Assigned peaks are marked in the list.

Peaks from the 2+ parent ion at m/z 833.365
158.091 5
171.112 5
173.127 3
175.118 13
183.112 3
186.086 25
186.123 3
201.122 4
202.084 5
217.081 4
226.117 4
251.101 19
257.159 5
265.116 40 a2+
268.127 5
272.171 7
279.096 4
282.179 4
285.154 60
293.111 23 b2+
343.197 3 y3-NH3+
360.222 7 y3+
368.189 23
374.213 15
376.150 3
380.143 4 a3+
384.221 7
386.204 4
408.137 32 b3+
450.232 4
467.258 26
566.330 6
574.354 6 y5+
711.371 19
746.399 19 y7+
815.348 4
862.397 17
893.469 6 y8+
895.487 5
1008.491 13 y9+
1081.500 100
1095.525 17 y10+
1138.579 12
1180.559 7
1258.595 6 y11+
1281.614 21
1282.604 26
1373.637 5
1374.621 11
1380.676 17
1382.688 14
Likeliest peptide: YEDYSDFGDTLNVK
Probability correct: 99%
Mods: none | Intensity explained: 25% | Cleavages seen: 8 of 13 | Neutral mass: 1664.715 Da

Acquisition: Enzyme used for proteolysis: trypsin. Instrument for these spectra: Q Exactive.